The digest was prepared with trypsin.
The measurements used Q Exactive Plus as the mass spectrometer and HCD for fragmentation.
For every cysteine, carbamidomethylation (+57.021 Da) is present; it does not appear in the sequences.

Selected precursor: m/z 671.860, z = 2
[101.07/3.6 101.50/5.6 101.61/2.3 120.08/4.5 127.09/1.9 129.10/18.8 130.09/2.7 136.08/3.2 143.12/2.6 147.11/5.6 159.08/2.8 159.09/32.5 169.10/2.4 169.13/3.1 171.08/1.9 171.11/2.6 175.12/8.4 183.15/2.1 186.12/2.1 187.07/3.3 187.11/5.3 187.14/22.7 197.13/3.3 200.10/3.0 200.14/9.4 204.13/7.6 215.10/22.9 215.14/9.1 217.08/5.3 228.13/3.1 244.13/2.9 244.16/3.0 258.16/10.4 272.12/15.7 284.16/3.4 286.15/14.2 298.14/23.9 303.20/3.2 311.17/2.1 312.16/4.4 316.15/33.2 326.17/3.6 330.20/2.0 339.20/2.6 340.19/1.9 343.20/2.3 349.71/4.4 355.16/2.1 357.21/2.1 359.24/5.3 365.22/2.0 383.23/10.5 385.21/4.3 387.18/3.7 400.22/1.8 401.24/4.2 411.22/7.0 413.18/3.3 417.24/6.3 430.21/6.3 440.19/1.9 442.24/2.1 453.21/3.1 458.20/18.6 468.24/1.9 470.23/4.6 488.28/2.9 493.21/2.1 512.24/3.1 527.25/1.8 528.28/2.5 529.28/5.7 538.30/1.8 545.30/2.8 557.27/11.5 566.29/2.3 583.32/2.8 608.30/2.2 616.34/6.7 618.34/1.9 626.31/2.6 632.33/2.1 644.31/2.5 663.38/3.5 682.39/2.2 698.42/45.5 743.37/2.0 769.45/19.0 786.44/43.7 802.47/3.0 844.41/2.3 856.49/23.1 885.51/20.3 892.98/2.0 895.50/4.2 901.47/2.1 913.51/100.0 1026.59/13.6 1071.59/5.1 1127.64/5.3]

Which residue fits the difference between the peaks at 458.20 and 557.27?
The distance between the peaks is 99.07, which fits the residue mass of valine (V), 99.07.

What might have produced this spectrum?
GDVWVIGAQNVGK, confident, 99%

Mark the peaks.
m/z 786.44: y8
m/z 159.09: imm. W
m/z 885.51: y9
m/z 129.10: y1-H2O
m/z 458.20: b4
m/z 272.12: b3
m/z 557.27: b5
m/z 204.13: y2
m/z 616.34: y6
m/z 417.24: y4
m/z 430.21: a4
m/z 529.28: a5
m/z 147.11: y1
m/z 187.11: y2-NH3
m/z 1071.59: y10
m/z 385.21: y8-NH3(2+)
m/z 101.07: imm. Q
m/z 303.20: y3
m/z 244.13: a3
m/z 545.30: y5
m/z 130.09: y1-NH3
m/z 528.28: y5-NH3
m/z 186.12: y2-H2O
m/z 440.19: b4-H2O
m/z 400.22: y4-NH3